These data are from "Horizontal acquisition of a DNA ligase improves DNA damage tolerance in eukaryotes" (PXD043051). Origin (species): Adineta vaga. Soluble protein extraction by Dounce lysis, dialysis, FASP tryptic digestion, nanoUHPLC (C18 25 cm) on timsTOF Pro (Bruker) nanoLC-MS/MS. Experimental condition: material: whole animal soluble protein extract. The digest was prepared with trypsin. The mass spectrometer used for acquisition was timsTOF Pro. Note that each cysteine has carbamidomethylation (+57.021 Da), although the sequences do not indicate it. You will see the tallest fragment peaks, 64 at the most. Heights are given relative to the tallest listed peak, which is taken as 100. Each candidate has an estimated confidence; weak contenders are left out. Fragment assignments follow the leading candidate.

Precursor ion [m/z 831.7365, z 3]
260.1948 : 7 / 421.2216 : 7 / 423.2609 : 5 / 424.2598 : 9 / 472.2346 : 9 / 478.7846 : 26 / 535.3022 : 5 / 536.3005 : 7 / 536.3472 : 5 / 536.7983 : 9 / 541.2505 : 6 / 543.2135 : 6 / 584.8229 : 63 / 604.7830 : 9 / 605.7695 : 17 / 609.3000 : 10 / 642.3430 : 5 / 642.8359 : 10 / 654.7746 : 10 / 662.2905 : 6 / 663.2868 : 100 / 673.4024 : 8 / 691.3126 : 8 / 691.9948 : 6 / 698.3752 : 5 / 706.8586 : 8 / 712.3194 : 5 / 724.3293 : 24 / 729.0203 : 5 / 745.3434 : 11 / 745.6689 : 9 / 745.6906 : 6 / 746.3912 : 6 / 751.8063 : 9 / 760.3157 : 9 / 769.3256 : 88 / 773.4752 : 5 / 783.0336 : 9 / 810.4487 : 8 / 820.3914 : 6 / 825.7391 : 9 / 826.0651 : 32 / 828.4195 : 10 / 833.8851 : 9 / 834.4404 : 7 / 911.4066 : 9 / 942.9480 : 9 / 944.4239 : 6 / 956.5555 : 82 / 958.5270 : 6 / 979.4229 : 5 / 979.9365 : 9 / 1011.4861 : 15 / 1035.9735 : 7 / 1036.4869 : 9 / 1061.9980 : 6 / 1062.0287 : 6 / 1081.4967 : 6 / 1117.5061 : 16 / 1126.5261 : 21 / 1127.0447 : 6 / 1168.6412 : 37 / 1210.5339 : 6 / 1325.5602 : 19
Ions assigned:
ion	m/z
b11²⁺	663.2868
b13²⁺	769.3256
y8	956.5555
y10²⁺	584.8229
y10	1168.6412
parent-NH3³⁺	826.0651
y8²⁺	478.7846
b11	1325.5602
b10²⁺	605.7695
b19²⁺	1117.5061
b11-NH3²⁺	654.7746
y9²⁺ iso1	536.7983
b13-H2O²⁺	760.3157
parent-H2O³⁺	825.7391
y12²⁺	706.8586
y5	673.4024
y2	260.1948
PSVH internal	421.2216
y9²⁺	536.3005
b18²⁺	1035.9735
b9	1081.4967
b10	1210.5339
b9²⁺	541.2505
b17²⁺	979.4229
y4	536.3472
y11²⁺	642.3430
y3	423.2609
Putative peptide: LQ[+0.9840]EAHDEKEEDPDPSVHLYLK 0.30
Observed mass: 2492.188 Da